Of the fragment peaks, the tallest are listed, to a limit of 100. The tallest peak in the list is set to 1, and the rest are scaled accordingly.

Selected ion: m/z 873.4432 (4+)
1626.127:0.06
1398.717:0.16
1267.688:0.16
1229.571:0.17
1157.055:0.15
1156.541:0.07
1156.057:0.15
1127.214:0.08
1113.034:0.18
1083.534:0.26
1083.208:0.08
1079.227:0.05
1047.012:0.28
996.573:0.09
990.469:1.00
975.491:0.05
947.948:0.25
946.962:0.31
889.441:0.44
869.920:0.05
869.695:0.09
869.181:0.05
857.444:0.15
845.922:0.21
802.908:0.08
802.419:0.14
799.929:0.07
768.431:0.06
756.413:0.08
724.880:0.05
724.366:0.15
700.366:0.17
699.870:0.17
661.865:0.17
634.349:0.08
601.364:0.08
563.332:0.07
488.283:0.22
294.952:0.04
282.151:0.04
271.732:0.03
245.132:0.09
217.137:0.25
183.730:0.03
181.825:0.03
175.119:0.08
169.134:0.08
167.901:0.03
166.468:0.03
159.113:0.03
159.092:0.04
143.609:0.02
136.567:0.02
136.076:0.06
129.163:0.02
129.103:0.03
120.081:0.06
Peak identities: 175.119 -> y(1)+ +R, 563.332 -> y(4)+ +QFL, 724.366 -> y(11)++, 802.419 -> y(13)++ +GV, 845.922 -> y(14)++ +S, 889.441 -> y(15)++ +S, 946.962 -> y(16)++ +D, 990.469 -> y(17)++ +S, 1047.012 -> y(18)++ +I, 1156.057 -> y(20)++ +SM, 1229.571 -> y(21)++ +F, 245.132 -> b(2)+ +IM, 1267.688 -> b(10)+, 634.349 -> b(10)++, 1398.717 -> b(11)+ +M, 699.870 -> b(11)++, 756.413 -> b(12)++ +I, 799.929 -> b(13)++ +S, 857.444 -> b(14)++ +D, 217.137 -> a(2)+, 869.181 -> prec-NH3++++, 120.081 -> imm(F), 136.076 -> imm(Y), 700.366 -> b(11)++ isotope
Best match: IMDKLRYIFSMISDSSGVMVYGRYDQFLR
Reliability: 0.90
Modified residues: none
Elemental formula: C157H244N40O44S3
Bond coverage: 13 of 28
From protein: Dystrobrevin alpha (DTNA, Q9Y4J8)
Protein's organism: Homo sapiens
Observed mass: 3489.744 Da

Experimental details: Source species: Homo sapiens. Enzymatic digestion was performed using trypsin. Which fragmentation method? HCD.